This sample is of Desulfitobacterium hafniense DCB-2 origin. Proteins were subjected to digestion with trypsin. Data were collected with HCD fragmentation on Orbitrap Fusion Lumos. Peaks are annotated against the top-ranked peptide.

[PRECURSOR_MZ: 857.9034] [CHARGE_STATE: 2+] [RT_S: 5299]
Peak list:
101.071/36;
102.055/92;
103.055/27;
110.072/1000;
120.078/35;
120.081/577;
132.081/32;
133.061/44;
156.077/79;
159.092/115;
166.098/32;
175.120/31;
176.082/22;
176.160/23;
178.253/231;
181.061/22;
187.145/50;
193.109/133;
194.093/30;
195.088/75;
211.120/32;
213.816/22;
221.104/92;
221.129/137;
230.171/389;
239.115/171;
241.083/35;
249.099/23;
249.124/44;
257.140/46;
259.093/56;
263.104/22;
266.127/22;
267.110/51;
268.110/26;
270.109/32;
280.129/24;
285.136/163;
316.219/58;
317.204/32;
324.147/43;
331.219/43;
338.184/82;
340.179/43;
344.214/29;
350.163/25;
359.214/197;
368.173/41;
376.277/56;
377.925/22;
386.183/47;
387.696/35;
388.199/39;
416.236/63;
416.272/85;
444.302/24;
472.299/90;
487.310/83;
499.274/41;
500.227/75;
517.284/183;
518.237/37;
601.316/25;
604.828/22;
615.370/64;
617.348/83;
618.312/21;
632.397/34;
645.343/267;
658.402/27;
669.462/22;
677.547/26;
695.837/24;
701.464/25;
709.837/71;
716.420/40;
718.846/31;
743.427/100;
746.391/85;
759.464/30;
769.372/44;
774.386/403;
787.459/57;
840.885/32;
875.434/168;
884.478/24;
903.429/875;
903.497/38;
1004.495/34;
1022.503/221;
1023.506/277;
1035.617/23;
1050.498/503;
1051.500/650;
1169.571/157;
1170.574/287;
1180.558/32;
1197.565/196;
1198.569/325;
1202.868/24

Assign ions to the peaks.
133.061 is y1, 280.129 is y2, 518.237 is y4, 359.214 is b1, 416.236 is b2, 517.284 is b3, 645.343 is b4, 774.386 is b5, 903.429 is b6, 1050.498 is b7, 1197.565 is b8, 263.104 is y2-17, 500.227 is y4-18, 499.274 is b3-18, 331.219 is a1, 617.348 is a4, 746.391 is a5, 875.434 is a6, 1022.503 is a7, 1169.571 is a8, 211.120 is internal-HT-28, 221.104 is internal-HT-18, 221.129 is internal-TF-28, 239.115 is internal-HT, 241.083 is internal-EE-18, 249.124 is internal-TF, 257.140 is internal-FH-28, 259.093 is internal-EE, 285.136 is internal-FH, 368.173 is internal-FHT-18, 386.183 is internal-FHT, 101.071 is immonium Q, 102.055 is immonium E, 110.072 is immonium H, 120.081 is immonium F, 230.171 is intact tag, 1023.506 is a7 M+1, 1051.500 is b7 M+1

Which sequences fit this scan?
#1 [TMT6plex]-EGTQEEFFHTFN (confidence 0.99)

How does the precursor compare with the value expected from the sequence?
The computed m/z is 857.8992; the error is therefore +4.9 ppm.